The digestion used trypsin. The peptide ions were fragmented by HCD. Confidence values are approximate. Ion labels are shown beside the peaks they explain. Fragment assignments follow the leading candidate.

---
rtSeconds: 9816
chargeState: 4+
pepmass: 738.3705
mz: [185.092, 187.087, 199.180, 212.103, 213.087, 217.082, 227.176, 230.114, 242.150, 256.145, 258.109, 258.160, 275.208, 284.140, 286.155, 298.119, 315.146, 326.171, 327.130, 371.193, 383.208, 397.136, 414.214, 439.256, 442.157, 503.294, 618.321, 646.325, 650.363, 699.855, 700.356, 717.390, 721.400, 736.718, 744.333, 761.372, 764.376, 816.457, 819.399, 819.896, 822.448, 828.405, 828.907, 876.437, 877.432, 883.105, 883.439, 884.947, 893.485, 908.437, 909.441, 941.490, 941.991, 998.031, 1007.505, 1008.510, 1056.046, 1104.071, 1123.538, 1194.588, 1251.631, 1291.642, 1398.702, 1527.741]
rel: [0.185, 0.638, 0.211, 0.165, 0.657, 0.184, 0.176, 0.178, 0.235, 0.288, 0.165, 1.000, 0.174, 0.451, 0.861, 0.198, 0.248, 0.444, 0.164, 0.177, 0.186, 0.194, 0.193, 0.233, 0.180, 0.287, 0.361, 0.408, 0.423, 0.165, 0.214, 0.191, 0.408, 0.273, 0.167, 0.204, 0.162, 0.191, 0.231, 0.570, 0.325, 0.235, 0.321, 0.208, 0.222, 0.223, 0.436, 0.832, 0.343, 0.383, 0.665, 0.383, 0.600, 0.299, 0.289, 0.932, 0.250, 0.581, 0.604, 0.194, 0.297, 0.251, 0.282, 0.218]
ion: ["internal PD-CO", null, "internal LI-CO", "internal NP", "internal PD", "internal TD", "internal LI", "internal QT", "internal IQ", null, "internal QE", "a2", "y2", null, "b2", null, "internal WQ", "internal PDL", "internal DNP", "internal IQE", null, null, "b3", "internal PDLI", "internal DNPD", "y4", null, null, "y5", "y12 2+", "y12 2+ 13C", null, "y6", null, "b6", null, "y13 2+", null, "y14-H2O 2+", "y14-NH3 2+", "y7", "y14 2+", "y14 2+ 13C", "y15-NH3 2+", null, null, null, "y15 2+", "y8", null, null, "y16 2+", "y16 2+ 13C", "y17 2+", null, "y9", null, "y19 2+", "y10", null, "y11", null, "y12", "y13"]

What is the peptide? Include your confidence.
VWQTDNPDLIIQEFKDDATAFNNKK (0.99)

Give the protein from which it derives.
Phosphoribosylaminoimidazole-succinocarboxamide synthase (purC, Q8KDT4), residues 15 to 39.